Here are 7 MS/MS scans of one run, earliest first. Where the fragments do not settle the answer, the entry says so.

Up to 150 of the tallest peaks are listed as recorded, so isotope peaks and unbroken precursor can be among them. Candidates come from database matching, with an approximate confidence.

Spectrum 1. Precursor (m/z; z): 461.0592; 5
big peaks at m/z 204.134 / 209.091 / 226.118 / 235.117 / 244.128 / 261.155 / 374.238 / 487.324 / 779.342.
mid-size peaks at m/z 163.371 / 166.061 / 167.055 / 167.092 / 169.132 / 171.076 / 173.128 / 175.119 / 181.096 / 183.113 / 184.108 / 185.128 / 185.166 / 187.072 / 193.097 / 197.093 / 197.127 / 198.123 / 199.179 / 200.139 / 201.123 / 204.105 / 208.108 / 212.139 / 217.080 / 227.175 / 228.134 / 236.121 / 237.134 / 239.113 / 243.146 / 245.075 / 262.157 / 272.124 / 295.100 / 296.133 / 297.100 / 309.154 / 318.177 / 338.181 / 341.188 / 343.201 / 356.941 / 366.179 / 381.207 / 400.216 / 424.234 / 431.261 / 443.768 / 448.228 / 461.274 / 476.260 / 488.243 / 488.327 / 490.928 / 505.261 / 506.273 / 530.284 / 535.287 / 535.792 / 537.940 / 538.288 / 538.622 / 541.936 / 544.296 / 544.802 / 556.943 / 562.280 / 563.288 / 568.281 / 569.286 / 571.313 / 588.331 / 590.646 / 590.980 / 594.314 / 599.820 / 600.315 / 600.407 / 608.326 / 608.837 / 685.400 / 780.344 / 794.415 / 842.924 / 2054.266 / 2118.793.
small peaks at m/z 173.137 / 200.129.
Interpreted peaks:
* 261.16 = y2 +NK
* 374.24 = y3 +I
* 487.32 = y4 +L
* 600.41 = y5 +L
* 424.23 = b3 +KTH[Carbamidomethyl]
* 443.77 = b7(2+)
* 544.30 = b9(2+) +SN
* 608.33 = b10(2+) +Q
* 794.42 = b13(2+) +KDE
* 243.15 = y2-H2O
* 244.13 = y2-NH3
* 535.29 = y9-NH3(2+)
* 212.14 = b2-H2O
* 204.11 = b3-NH3(2+)
* 506.27 = b4-NH3
* 535.79 = b9-NH3(2+)
* 599.82 = b10-NH3(2+)
* 842.92 = b14-NH3(2+)
* 338.18 = internal-LHS
* 262.16 = y2+i
* 488.33 = y4+i
* 544.80 = b9(2+)+i
Proposed peptide: KTH[Carbamidomethyl]VILHSNQKDENLLINK
How sure: tentative, 45%
Competing matches: KTHVILH[Carbamidomethyl]SNQKDENLLINK [speculative, 20%]

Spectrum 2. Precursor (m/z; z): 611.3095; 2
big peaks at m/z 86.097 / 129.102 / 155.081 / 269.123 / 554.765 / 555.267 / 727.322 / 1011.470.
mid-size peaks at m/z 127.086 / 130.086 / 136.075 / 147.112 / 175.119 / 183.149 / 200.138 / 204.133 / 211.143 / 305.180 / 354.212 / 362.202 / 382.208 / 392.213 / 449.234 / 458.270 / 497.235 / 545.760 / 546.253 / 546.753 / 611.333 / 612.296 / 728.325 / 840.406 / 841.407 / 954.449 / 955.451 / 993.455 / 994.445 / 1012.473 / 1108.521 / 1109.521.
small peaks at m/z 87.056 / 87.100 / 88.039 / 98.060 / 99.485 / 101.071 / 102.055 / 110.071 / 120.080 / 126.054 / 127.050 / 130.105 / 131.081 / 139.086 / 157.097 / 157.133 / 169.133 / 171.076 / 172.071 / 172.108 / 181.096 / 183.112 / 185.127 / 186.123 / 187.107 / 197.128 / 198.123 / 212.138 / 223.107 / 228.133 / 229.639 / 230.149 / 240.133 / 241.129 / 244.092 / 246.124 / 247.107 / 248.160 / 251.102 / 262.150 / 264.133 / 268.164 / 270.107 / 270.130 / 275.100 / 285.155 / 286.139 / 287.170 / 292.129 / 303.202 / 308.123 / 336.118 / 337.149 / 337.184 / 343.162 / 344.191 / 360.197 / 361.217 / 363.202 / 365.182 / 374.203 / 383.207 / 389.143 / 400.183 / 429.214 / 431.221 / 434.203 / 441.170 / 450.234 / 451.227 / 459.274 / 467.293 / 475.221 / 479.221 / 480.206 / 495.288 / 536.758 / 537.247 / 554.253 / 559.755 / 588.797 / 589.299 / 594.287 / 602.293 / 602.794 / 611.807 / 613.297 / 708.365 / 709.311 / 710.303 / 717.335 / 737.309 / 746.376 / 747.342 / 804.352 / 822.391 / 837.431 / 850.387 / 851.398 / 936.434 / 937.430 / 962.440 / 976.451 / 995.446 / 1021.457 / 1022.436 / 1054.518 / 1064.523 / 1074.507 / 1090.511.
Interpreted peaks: none
Proposed peptide: unknown

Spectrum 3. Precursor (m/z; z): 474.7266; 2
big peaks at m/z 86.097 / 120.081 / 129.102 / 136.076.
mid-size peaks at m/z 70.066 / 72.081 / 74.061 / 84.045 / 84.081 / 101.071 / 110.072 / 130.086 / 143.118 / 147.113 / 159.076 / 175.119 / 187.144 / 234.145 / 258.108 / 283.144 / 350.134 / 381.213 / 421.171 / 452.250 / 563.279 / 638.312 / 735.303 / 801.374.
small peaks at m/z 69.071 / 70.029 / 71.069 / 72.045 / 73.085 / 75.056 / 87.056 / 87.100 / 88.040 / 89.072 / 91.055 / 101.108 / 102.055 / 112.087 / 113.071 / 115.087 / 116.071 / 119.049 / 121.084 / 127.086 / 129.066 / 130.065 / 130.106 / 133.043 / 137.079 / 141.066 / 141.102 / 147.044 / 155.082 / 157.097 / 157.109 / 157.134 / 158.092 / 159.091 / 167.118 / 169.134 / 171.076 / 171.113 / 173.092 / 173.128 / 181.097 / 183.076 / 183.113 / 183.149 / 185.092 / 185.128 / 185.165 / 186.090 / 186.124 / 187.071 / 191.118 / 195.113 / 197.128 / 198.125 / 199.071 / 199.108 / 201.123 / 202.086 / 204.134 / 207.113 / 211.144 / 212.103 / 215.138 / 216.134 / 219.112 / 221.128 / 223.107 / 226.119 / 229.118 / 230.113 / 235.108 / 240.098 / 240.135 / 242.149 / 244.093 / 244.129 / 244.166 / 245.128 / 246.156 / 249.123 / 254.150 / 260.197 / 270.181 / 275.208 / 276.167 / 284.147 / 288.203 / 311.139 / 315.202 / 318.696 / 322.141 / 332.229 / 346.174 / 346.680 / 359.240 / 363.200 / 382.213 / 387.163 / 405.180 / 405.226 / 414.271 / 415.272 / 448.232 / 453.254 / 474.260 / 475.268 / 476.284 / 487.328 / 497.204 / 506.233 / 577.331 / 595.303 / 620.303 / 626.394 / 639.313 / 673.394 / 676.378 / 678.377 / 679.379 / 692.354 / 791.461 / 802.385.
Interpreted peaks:
* 147.11 = y1 +K
* 234.15 = y2 +S
* 381.21 = y3 +F
* 452.25 = y4 +A
* 638.31 = y5 +E[Carbamidomethyl]
* 801.37 = y6 +Y
* 311.14 = b2 +FY
* 497.20 = b3 +E[Carbamidomethyl]
* 129.10 = y1-H2O
* 130.09 = y1-NH3
* 216.13 = y2-H2O
* 363.20 = y3-H2O
* 620.30 = y5-H2O
* 283.14 = a2
* 387.16 = internal-E[Carbamidomethyl]AF-H2O
* 405.18 = internal-E[Carbamidomethyl]AF
* 421.17 = internal-YE[Carbamidomethyl]A
* 84.08 = imm(K-NH3)
* 101.11 = imm(K)
* 120.08 = imm(F)
* 136.08 = imm(Y)
* 121.08 = imm(F)+i
* 130.11 = y1-H2O+i
* 137.08 = imm(Y)+i
* 284.15 = a2+i
* 382.21 = y3+i
* 453.25 = y4+i
* 639.31 = y5+i
* 802.39 = y6+i
Proposed peptide: FYE[Carbamidomethyl]AFSK
How sure: fair, 75%

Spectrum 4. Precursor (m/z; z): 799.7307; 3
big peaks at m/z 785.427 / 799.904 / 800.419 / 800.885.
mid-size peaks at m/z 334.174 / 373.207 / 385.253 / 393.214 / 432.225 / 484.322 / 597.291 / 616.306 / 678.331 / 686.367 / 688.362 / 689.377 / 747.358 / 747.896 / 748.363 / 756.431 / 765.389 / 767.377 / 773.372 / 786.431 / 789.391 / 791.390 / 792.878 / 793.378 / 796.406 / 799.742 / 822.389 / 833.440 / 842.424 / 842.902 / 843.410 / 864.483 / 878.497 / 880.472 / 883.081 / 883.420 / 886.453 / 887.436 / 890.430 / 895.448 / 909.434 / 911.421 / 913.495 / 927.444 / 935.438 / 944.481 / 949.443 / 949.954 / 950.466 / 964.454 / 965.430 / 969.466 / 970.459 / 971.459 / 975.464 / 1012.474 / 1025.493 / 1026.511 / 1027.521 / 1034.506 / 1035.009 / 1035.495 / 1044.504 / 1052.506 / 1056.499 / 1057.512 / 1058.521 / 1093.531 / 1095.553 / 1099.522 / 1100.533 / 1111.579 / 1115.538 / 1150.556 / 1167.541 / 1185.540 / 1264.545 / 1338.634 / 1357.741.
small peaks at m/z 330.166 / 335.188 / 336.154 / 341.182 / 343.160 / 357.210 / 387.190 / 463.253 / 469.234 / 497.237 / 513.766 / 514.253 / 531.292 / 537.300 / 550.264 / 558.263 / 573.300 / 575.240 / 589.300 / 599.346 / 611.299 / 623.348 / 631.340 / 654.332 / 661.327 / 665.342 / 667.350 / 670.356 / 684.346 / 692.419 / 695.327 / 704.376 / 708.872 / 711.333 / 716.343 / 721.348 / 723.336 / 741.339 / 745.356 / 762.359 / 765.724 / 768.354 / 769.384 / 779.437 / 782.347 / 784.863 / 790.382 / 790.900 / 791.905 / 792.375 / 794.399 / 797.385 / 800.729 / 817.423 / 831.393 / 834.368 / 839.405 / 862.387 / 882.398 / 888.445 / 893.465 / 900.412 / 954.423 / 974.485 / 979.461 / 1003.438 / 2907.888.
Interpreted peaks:
* 335.19 = y3 +TSK
* 463.25 = y5 +GA
* 678.33 = y7 +QS
* 822.39 = y9 +GS
* 969.47 = y10 +F
* 1056.50 = y11 +S
* 1185.54 = y12 +E
* 792.88 = y15(2+) +D[Carbamidomethyl]KV
* 842.42 = y16(2+) +V
* 949.44 = y18(2+) +DV
* 1034.51 = y20(2+) +GL
* 330.17 = b3 +VTE
* 387.19 = b4 +G
* 661.33 = y7-NH3
* 747.36 = y8-H2O
* 1167.54 = y12-H2O
* 1025.49 = y20-H2O(2+)
* 597.29 = b6-H2O
* 1095.55 = b10-H2O
* 793.38 = y15(2+)+i
* 1035.01 = y20(2+)+i
Proposed peptide: VTEGLDVVD[Carbamidomethyl]KVESFGSQSGATSK
How sure: speculative, 30%
Competing matches: VTEGLDVVDK[Carbamidomethyl]VESFGSQSGATSK [speculative, 5%]

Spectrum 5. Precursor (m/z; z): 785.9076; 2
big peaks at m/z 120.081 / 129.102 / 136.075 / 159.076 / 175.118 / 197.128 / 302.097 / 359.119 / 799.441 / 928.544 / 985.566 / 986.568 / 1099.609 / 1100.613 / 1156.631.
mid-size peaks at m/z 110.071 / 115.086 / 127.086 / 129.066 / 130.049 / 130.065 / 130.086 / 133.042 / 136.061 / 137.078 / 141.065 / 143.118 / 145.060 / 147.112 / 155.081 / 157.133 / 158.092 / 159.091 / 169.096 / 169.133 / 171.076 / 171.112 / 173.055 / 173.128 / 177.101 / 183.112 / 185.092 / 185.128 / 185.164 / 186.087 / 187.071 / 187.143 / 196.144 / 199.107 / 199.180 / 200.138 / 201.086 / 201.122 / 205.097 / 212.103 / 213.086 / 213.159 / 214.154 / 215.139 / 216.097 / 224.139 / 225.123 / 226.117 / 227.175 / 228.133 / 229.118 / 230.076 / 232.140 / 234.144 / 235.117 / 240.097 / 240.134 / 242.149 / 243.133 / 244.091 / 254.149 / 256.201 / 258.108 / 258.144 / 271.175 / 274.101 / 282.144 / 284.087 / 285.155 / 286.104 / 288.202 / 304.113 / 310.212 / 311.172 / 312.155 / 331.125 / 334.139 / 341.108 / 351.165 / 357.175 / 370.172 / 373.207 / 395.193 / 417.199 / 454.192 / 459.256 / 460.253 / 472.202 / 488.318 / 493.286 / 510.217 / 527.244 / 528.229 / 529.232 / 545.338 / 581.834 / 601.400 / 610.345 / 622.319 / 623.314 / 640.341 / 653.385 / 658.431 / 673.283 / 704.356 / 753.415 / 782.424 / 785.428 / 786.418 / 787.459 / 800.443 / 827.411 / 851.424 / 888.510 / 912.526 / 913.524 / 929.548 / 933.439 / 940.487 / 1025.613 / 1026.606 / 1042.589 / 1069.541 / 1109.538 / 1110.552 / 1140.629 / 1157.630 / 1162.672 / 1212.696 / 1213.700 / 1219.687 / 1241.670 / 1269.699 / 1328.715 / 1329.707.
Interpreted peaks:
* 175.12 = y1 +R
* 288.20 = y2 +L
* 488.32 = y4 +SI
* 601.40 = y5 +I
* 928.54 = y8 +PTE
* 1042.59 = y9 +N
* 1099.61 = y10 +G
* 1212.70 = y11 +I
* 173.06 = b1 +[Carbamidomethyl]-D
* 230.08 = b2 +G
* 359.12 = b3 +E
* 472.20 = b4 +I
* 158.09 = y1-NH3
* 271.18 = y2-NH3
* 341.11 = b3-H2O
* 454.19 = b4-H2O
* 145.06 = a1
* 331.13 = a3
* 285.16 = internal-IGN
* 357.18 = internal-GEIG
* 370.17 = internal-GNPT
* 929.55 = y8+i
* 1100.61 = y10+i
* 1213.70 = y11+i
Proposed peptide: [Carbamidomethyl]-DGEIGNPTEISILR
How sure: tentative, 40%
Competing matches: D[Carbamidomethyl]GEIGNPTEISILR [speculative, 15%]; DGE[Carbamidomethyl]IGNPTEISILR [speculative, 10%]

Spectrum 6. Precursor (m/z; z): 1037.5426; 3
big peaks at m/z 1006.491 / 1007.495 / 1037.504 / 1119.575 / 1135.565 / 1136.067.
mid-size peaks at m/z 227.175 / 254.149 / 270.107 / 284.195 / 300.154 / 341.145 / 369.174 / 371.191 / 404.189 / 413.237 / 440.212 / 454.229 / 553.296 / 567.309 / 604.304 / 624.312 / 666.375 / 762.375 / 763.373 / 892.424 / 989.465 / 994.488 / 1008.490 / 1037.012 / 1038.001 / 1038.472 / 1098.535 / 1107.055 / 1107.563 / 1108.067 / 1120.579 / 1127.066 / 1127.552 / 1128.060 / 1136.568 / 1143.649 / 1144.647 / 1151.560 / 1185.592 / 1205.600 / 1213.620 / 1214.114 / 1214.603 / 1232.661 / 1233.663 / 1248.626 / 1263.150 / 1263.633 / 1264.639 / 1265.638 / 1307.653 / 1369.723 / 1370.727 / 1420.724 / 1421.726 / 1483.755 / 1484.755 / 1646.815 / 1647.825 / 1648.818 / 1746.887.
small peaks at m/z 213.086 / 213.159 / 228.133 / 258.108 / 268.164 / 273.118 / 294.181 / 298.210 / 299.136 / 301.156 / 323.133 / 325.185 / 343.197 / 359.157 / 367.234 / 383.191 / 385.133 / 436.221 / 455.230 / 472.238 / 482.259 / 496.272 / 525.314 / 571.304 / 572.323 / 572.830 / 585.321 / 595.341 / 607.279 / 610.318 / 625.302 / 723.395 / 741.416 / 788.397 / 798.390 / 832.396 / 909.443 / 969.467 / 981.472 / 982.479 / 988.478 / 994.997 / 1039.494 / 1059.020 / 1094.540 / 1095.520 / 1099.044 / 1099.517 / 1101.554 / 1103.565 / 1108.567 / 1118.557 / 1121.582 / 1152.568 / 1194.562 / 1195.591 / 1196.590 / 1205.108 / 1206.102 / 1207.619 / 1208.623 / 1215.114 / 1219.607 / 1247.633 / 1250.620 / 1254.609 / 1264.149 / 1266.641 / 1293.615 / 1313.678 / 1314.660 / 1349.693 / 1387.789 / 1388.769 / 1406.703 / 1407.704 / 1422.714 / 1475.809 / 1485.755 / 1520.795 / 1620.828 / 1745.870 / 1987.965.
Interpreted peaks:
* 404.19 = y3 +NDR
* 604.30 = y5 +TV
* 762.38 = y7 +GT
* 909.44 = y8 +F
* 1006.49 = y9 +P
* 1119.58 = y10 +L
* 1232.66 = y11 +L
* 1369.72 = y12 +H
* 1483.76 = y13 +N
* 1646.82 = y14 +Y
* 1745.87 = y15 +V
* 1987.97 = y17 +NQ
* 994.49 = y17(2+)
* 1107.06 = y20(2+) +PGA
* 1135.57 = y21(2+) +G
* 1213.62 = y23(2+) +GV
* 1263.15 = y24(2+) +V
* 1313.68 = y25(2+) +T
* 1406.70 = y27(2+) +DA
* 227.18 = b2 +IL
* 298.21 = b3 +A
* 413.24 = b4 +D
* 585.32 = b6 +AT
* 741.42 = b8 +VG
* 273.12 = y2-NH3
* 892.42 = y8-NH3
* 988.48 = y9-H2O
* 989.47 = y9-NH3
* 1101.55 = y10-H2O
* 1098.54 = y20-NH3(2+)
* 1127.07 = y21-NH3(2+)
* 1205.11 = y23-NH3(2+)
* 1254.61 = y24-NH3(2+)
* 567.31 = b6-H2O
* 666.38 = b7-H2O
* 723.40 = b8-H2O
* 1219.61 = b14-NH3
* 228.13 = internal-QV
* 254.15 = internal-VGP
* 258.11 = internal-ADA
* 300.15 = internal-LAD
* 359.16 = internal-ADAT
* 371.19 = internal-LADA
* 301.16 = internal-LAD+i
* 763.37 = y7+i
* 995.00 = y17(2+)+i
* 1007.50 = y9+i
* 1008.49 = y9+2i
* 1099.04 = y20-NH3(2+)+i
* 1107.56 = y20(2+)+i
* 1108.07 = y20(2+)+2i
* 1108.57 = y20(2+)+3i
* 1120.58 = y10+i
* 1121.58 = y10+2i
* 1136.07 = y21(2+)+i
* 1136.57 = y21(2+)+2i
* 1205.60 = y23-NH3(2+)+i
* 1206.10 = y23-NH3(2+)+2i
* 1214.11 = y23(2+)+i
* 1233.66 = y11+i
* 1370.73 = y12+i
* 1484.76 = y13+i
* 1485.76 = y13+2i
* 1647.83 = y14+i
* 1648.82 = y14+2i
* 1746.89 = y15+i
Proposed peptide: ILADATVGVGPGANQVYNHLLPFGTTVNDR picked at isotope +1
How sure: firm, 99%

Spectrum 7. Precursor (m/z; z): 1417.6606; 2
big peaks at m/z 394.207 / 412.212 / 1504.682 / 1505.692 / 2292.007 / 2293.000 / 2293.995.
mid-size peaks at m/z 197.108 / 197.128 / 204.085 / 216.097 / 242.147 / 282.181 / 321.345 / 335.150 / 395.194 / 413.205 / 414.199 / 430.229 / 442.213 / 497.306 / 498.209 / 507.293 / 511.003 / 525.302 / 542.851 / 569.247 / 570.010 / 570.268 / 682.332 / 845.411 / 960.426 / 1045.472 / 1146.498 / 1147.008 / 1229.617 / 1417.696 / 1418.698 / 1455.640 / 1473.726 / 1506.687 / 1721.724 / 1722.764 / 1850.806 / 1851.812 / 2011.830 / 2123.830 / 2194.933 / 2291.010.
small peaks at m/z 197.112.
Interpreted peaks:
* 335.15 = y2 +C[Carbamidomethyl]R
* 498.21 = y3 +Y
* 569.25 = y4 +A
* 682.33 = y5 +L
* 845.41 = y6 +Y
* 1045.47 = y8 +AE
* 1504.68 = y12
* 1721.72 = y14 +GC[Carbamidomethyl]
* 2291.01 = y19
* 216.10 = b2 +QS
* 430.23 = b4 +IT
* 412.21 = b4-H2O
* 413.21 = b4-NH3
* 525.30 = b5-H2O
* 282.18 = internal-IPA
* 442.21 = internal-PALC[Carbamidomethyl]
* 570.27 = internal-PALC[Carbamidomethyl]Q
* 1505.69 = y12+i
* 1506.69 = y12+2i
* 2292.01 = y19+i
* 2293.00 = y19+2i
* 2294.00 = y19+3i
Proposed peptide: QSITIPALC[Carbamidomethyl]QGC[Carbamidomethyl]PSQFAEYLAYC[Carbamidomethyl]R picked at isotope +1
How sure: fair, 80%
Competing matches: QSITIPALC[Carbamidomethyl]Q[Deamidated]GC[Carbamidomethyl]PSQFAEYLAYC[Carbamidomethyl]R [speculative, 10%]

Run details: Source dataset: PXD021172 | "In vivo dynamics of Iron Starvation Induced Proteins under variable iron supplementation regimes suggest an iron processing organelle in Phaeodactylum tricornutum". The sample was sourced from Phaeodactylum tricornutum. Proteins were digested with trypsin. Spectrometer: Q Exactive Plus.